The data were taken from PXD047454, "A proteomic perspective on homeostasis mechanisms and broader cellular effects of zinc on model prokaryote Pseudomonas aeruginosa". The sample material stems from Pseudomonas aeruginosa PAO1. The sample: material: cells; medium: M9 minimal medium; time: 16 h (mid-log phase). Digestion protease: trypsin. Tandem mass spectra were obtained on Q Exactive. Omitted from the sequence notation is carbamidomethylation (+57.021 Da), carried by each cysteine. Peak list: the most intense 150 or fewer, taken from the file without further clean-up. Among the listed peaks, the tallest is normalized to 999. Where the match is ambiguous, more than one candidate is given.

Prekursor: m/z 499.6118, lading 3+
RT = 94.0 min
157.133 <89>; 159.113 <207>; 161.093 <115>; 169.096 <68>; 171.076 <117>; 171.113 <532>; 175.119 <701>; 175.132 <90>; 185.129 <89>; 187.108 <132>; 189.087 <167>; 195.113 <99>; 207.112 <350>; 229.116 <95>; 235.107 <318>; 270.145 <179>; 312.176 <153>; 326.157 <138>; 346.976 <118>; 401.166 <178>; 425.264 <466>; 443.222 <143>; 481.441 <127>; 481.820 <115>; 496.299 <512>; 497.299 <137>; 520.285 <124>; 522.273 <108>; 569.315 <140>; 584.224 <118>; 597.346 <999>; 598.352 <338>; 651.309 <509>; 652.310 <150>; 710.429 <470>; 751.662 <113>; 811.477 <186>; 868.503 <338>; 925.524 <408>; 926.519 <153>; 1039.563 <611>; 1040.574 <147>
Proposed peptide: GLTSVNGGTLTALHR (99%)
Formula: C63H109N21O21
Theoretical neutral mass: 1495.8107 Da
Mass error: +1.9 ppm
Intensity explained: 70%
Species: Pseudomonas aeruginosa
Order not shown by the fragments: G1-L2, T3-V5
Identified fragments: 175.119 y1, 312.176 y2, 425.264 y3, 496.299 y4, 597.346 y5, 710.429 y6, 811.477 y7, 868.503 y8, 925.524 y9, 1039.563 y10, 520.285 y10++, 171.113 b2, 157.133 internal AL-CO, 159.113 internal SV-CO, 161.093 internal TS-CO, 169.096 internal SV-H2O, 171.076 internal TS-H2O, 185.129 internal AL, 187.108 internal SV, 189.087 internal TS, 497.299 y4 M+1, 598.352 y5 M+1, 926.519 y9 M+1, 1040.574 y10 M+1